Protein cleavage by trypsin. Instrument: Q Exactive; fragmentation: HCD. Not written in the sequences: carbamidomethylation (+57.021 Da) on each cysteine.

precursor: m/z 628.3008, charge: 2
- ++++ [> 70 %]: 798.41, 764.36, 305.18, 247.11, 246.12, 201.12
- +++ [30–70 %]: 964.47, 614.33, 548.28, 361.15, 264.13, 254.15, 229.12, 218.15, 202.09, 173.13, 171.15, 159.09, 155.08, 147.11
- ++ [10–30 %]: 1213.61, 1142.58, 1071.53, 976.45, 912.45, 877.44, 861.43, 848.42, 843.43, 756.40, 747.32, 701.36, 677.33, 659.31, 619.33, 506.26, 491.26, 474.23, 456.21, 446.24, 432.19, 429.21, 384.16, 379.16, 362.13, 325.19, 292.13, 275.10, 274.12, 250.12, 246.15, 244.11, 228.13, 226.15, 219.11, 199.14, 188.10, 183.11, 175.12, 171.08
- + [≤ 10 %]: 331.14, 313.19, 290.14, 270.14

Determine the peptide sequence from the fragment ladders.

The neutral mass is 1254.587 Da for the 2+ precursor at m/z 628.3008.

Take water plus a proton (19.018) as the start and read the y series from the C-terminus:
y1 147.11: +128.09 = K
y2 218.15: +71.04 = A
y3 305.18: +87.03 = S
y4 491.26: +186.08 = W
y5 548.28: +57.02 = G
y6 677.33: +129.05 = E
y7 764.36: +87.03 = S
y8 877.44: +113.08 = L/I
y9 964.47: +87.03 = S
MH+ - last y ion: 291.12 = a gap consistent with Q + Y

b series, read from the N-terminus, starting from a proton (1.007):
b2 292.13: +291.12 = a gap consistent with Q + Y
b3 379.16: +87.03 = S

What the steps support is [291.12]SLSEGWSAK; they leave the rest open. L stands for leucine or isoleucine, which have the same mass.

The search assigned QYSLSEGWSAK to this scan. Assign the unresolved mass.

291.12 Da is QY, whose residues add up to 291.122.
Total: 1254.588 Da calculated, 1254.587 Da from the precursor.

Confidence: near certain, 99%
Labelled peaks:
147.11 → y1
218.15 → y2
305.18 → y3
491.26 → y4
548.28 → y5
677.33 → y6
764.36 → y7
877.44 → y8
964.47 → y9
292.13 → b2
379.16 → b3
201.12 → y2-NH3
659.31 → y6-H2O
274.12 → b2-H2O
275.10 → b2-NH3
361.15 → b3-H2O
362.13 → b3-NH3
474.23 → b4-H2O
264.13 → a2
244.11 → int(GW)
331.14 → int(GWS)
159.09 → imm. W